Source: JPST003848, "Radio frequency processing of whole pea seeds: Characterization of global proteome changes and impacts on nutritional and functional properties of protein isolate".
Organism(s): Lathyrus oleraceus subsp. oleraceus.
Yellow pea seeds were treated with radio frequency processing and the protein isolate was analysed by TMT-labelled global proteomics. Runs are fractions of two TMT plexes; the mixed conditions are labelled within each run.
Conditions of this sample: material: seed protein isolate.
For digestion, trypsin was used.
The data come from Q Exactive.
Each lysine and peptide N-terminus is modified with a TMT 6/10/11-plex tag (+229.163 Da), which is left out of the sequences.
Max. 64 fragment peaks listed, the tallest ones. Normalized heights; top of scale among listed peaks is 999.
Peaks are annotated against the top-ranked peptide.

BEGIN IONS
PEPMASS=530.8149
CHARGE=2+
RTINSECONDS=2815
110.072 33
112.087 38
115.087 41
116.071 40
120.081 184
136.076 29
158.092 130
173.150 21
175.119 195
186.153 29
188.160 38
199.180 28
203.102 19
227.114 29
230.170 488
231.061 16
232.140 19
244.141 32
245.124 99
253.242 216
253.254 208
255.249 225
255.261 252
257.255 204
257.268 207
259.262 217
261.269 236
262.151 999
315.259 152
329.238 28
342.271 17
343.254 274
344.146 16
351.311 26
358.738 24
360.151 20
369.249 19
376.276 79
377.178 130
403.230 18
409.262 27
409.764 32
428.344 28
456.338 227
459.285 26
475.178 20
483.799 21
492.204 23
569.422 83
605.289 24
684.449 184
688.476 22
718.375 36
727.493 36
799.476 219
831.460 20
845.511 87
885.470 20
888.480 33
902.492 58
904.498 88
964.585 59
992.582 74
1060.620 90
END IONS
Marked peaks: [(175.119, "y1 +R"), (262.151, "y2 +S"), (377.178, "y3 +D"), (492.204, "y4 +D"), (605.289, "y5 +L"), (718.375, "y6 +L"), (343.254, "b1 +L"), (456.338, "b2 +L"), (569.422, "b3 +L"), (684.449, "b4 +D"), (799.476, "b5 +D"), (158.092, "y1-NH3"), (244.141, "y2-H2O"), (245.124, "y2-NH3"), (360.151, "y3-NH3"), (475.178, "y4-NH3"), (315.259, "a1"), (428.344, "a2"), (1060.620, "prec"), (231.061, "internal DD"), (344.146, "internal LDD"), (112.087, "imm R-NH3"), (230.170, "tag ion")]
Top hit: LLLDDSR, confident, 99%
PTMs: only the fixed ones
Chemical formula: C43[13C]4H82N11[15N]O15
Matched intensity: 53%
Backbone bonds with an ion: 6 of 6
Protein match: Alpha-mannosidase (KIW84_033128, A0A9D4XW30)
Location: 807-813
Species: Pisum sativum
Observed mass: 1059.615 Da